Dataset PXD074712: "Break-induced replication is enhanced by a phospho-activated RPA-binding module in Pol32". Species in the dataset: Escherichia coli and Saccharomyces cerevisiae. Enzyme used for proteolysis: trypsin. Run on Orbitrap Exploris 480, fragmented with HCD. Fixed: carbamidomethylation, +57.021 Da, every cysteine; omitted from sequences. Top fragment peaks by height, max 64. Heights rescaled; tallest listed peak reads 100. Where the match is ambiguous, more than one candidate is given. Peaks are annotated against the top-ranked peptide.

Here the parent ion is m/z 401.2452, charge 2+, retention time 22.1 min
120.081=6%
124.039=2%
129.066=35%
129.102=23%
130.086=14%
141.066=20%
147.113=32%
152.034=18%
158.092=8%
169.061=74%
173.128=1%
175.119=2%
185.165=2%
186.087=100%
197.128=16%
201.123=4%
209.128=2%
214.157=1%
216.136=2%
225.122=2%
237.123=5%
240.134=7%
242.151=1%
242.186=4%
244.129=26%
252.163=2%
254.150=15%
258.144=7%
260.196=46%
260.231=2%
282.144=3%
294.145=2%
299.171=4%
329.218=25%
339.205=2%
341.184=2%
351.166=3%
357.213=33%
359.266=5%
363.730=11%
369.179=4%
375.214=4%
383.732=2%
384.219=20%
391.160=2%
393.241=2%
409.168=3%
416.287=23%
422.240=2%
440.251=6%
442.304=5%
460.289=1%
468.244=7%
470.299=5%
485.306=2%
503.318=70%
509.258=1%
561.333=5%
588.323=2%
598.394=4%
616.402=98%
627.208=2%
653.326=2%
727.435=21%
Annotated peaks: 147.113 y1, 260.196 y2, 359.266 y3, 416.287 y4, 503.318 y5, 252.163 y5(2+), 616.402 y6, 186.087 b2, 299.171 b3, 129.102 y1-H2O, 130.086 y1-NH3, 242.186 y2-H2O, 485.306 y5-H2O, 598.394 y6-H2O, 727.435 y7-NH3, 363.730 y7-H2O(2+), 169.061 b2-NH3, 282.144 b3-NH3, 369.179 b4-NH3, 158.092 a2, 173.128 internal LS-CO, 201.123 internal LS, 214.157 internal QL-CO, 240.134 internal LSG-H2O, 242.151 internal QL, 244.129 internal SGV, 258.144 internal LSG, 357.213 internal LSGV
Proposed sequence: GQLSGVIK [almost certain]
Mods: none
Molecular formula: C35H64N10O11
Calculated monoisotopic mass: 800.4756 Da
Intensity explained: 73%
Bonds covered: 6 of 7
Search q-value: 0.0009
Residues whose order the peaks leave open: G1-Q2